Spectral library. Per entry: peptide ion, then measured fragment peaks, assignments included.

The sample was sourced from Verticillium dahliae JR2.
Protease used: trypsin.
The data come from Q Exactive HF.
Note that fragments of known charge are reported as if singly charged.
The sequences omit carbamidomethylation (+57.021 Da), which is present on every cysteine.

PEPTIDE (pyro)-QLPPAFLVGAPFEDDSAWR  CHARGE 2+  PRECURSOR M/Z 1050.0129
164.887 (41), 222.608 (101), 226.083 (58), 234.861 (43), 266.150 (244) = int. PPA, 322.175 (179) = b(3)+
355.124 (78), 385.223 (68), 413.220 (65) = int. PPAF, 419.228 (180) = b(4)+, 462.269 (69) = a(5)+, 490.267 (582) = b(5)+
519.267 (99) = y(4)+, 526.303 (51) = int. PPAFL, 609.334 (47) = a(6)+, 625.373 (62) = int. PPAFLV, 634.287 (84) = y(5)+, 637.337 (388) = b(6)+
912.708 (42), 1122.485 (802) = y(9)+, 1132.019 (47), 1193.528 (75) = y(10)+, 1250.535 (999) = y(11)+, 1349.618 (394) = y(12)+
1462.687 (189) = y(13)+, 1463.710 (64), 1874.897 (281) = y(17)+
Estimated probability: 99%